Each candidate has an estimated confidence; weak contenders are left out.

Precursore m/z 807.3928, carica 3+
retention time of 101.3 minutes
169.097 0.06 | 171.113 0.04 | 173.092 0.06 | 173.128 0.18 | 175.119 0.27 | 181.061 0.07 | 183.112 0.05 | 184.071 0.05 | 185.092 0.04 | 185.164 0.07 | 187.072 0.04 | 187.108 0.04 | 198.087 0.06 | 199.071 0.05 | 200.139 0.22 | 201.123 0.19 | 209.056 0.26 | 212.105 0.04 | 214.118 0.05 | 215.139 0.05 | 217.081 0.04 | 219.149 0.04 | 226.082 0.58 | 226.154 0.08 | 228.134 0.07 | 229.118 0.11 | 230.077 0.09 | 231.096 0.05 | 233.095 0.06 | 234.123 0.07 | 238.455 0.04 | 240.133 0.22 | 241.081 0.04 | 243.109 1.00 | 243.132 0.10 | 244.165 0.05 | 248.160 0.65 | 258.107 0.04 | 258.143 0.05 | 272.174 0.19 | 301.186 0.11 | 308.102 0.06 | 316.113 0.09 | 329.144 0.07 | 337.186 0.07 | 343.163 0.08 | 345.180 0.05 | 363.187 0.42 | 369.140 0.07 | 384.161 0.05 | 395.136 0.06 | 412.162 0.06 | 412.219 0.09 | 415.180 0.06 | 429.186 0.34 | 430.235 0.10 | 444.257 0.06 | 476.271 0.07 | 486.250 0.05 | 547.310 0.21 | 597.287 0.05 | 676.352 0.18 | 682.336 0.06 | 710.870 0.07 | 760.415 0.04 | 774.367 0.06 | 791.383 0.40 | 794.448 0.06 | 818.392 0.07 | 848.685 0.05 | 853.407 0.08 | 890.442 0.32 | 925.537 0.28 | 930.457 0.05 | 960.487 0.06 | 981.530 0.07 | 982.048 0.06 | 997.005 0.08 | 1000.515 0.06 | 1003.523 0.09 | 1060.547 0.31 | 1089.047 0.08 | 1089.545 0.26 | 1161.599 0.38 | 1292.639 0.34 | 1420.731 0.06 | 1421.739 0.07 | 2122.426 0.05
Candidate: NQWIDN[Deamidated]VEKMTGLVDEAIDTK
Assignment confidence: fairly high, 85%
Other possibilities: NQWIDNVEKMTGLVDEAIDTK picked at isotope +1, very low, 10%
Elemental formula: C104H166N26O38S
Theoretical neutral mass: 2419.1577 Da
Precursor mass error: -0.5 ppm
Matched intensity: 60%
Backbone bonds with an ion: 14 of 20
Species: Homo sapiens
Precursor neutral mass: 2419.157 Da
Matched peaks (best match): 171.113 (GL internal), 173.092 (y3-H2O^2), 199.071 (DT-H2O internal), 201.123 (ID-CO internal), 217.081 (DT internal), 226.082 (b2-NH3), 229.118 (ID internal), 233.095 (MT internal), 240.133 (EK-H2O internal), 243.109 (b2), 248.160 (y2), 258.143 (EK internal), 316.113 (DEA internal), 345.180 (y3-H2O), 363.187 (y3), 412.162 (b3-NH3), 415.180 (VDEA internal), 429.186 (b3), 476.271 (y4), 547.310 (y5), 676.352 (y6), 710.870 (y13^2), 791.383 (y7), 890.442 (y8), 1003.523 (y9), 1060.547 (y10), 1089.545 (y19^2), 1161.599 (y11), 1292.639 (y12), 1420.731 (y13), 1421.739 (y13+i)

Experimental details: Sampled organism(s): Homo sapiens. Leukocyte subsets isolated from blood by positive magnetic enrichment of CD14, CD4, CD8, CD19 and CD56; quantitative proteome analysis by LC-MS/MS on a Q Exactive. Sample conditions: clinical group: rheumatoid arthritis; material: CD14+ monocytes; method: LC-MS/MS Q Exactive. The peptides result from digestion with trypsin. Fragmentation method: HCD.